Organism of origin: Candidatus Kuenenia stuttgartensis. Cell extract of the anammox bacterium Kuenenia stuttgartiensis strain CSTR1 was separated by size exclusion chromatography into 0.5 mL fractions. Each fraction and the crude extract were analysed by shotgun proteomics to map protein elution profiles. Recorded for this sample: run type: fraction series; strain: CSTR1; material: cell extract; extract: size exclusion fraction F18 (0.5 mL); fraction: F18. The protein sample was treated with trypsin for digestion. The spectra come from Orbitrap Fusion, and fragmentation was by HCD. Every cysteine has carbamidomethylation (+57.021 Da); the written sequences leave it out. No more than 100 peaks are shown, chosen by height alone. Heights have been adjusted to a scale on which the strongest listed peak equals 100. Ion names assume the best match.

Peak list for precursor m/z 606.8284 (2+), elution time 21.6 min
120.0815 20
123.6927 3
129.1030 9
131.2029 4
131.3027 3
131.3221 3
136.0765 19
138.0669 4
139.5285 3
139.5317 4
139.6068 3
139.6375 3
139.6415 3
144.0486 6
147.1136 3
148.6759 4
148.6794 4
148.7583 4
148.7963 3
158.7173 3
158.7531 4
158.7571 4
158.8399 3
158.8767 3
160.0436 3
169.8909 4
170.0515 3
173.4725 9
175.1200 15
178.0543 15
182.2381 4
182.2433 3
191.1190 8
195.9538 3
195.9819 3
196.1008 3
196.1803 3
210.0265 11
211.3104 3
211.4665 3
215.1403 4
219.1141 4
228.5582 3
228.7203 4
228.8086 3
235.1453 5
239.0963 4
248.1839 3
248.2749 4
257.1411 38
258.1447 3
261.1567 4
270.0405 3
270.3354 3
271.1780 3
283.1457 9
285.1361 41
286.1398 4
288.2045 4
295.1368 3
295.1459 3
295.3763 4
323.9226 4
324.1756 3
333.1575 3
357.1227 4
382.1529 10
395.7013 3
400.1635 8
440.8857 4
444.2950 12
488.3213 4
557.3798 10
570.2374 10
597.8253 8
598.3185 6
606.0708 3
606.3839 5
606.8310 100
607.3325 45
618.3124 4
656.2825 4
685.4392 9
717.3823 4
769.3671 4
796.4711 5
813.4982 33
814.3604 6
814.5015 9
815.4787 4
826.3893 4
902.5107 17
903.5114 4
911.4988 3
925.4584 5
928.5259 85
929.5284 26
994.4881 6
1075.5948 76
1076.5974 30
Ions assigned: 175.12 [y1 +R], 288.20 [y2 +L], 444.30 [y4 +GV], 557.38 [y5 +L], 685.44 [y6 +Q], 813.50 [y7 +Q], 928.53 [y8 +D], 1075.59 [y9 +F], 285.14 [b2 +HF], 400.16 [b3 +D], 656.28 [b5 +QQ], 769.37 [b6 +L], 826.39 [b7 +G], 925.46 [b8 +V], 271.18 [y2-17], 796.47 [y7-17], 911.50 [y8-17], 382.15 [b3-18], 257.14 [a2], 597.83 [prec-18^2], 598.32 [prec-17^2], 606.83 [prec^2], 120.08 [imm F], 258.14 [a2 M+1], 286.14 [b2 M+1], 607.33 [prec^2 M+1], 814.50 [y7 M+1], 929.53 [y8 M+1], 1076.60 [y9 M+1]
Best candidate: HFDQQLGVLR (confidence 99%)
Molecular formula: C54H85N17O15; Monoisotopic mass: 1211.6411 Da; Precursor error: +0.9 ppm; Intensity explained: 65%; Bonds covered: 9 of 9; Source protein: Phosphate-specific transport system accessory protein PhoU (phoU_2, A0A2C9CDM6); Protein's organism: Kuenenia stuttgartiensis; Neutral mass: 1211.642 Da